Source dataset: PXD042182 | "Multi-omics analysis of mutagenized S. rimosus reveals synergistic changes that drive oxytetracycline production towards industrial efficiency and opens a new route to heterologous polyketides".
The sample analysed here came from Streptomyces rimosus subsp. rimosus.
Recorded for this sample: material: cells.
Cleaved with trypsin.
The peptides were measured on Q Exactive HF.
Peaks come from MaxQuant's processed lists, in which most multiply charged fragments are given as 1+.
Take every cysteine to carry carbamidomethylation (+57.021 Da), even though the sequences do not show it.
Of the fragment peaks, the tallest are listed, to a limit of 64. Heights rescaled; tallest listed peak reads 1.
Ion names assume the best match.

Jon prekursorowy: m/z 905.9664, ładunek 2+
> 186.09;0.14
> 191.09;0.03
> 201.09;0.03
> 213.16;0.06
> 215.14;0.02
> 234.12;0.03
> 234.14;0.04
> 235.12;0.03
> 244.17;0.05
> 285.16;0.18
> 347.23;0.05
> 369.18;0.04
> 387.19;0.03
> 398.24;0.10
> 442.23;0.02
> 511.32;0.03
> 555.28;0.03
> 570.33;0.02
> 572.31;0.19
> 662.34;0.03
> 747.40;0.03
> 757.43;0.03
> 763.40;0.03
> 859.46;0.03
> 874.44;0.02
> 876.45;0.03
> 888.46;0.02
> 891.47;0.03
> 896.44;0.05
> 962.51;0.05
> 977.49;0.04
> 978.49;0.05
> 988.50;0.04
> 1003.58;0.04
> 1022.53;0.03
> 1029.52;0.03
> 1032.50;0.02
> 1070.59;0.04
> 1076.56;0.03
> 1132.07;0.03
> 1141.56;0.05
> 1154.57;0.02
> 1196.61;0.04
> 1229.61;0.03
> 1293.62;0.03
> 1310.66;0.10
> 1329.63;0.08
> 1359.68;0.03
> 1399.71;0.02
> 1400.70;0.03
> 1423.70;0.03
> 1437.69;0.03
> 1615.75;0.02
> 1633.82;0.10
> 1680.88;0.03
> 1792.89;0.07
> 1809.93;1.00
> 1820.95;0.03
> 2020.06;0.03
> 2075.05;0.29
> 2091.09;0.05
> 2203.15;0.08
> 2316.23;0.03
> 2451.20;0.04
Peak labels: 369.18 (b(4)-H2O), 387.19 (b(4)), 874.44 (y(7)-NH3), 891.47 (y(7)), 962.51 (y(8)), 1196.61 (y(10)), 1293.62 (y(11)-NH3)
Potential peptides:
  AVESINSFANQFNQIK as its M+1 isotope (prob. 85%)
  other (prob. 15%)
Elemental formula: C80H124N22O26
Calculated monoisotopic mass: 1808.9057 Da
Bond coverage: 4 of 15
Neutral mass: 1809.918 Da (M+1 peak)